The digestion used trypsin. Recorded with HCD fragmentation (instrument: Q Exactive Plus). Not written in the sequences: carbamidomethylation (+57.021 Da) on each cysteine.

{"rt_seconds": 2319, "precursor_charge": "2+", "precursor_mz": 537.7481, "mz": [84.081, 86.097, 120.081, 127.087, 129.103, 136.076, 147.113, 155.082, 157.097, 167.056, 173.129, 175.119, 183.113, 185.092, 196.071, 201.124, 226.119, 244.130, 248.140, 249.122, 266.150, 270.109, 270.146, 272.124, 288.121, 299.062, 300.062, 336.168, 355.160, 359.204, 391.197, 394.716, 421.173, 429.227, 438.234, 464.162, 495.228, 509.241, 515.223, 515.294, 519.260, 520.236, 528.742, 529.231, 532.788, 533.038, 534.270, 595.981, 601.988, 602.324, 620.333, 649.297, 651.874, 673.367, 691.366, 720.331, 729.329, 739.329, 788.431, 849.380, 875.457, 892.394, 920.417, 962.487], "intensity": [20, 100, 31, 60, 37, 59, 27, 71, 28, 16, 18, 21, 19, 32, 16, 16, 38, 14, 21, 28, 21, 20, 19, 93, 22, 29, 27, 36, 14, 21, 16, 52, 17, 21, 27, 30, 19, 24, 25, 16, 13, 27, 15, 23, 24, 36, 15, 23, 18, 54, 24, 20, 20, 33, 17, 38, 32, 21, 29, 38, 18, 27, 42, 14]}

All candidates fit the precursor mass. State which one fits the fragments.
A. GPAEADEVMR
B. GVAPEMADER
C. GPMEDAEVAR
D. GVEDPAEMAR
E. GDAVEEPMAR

Choice A, GPAEADEVMR. Totals of matched b and y ions: 10 for A, 3 for B, 4 for C, 3 for D and 2 for E.

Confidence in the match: 0.99
Assignments: internal-AEA (272.124), b2 (155.082), a2 (127.087), y8 (920.417), b3 (226.119), y7 (849.380), y6 (720.331), y9^2+ (509.241), p-NH3^2+ (529.231), y1 (175.119), y5 (649.297), y4 (534.270), p-H2O^2+ (528.742), b4 (355.160)
Further peaks fit a co-eluting peptide: TSTLASGVPSR [z=2] - y3 (359.204), y5 (515.294), y6 (602.324), y7 (673.367)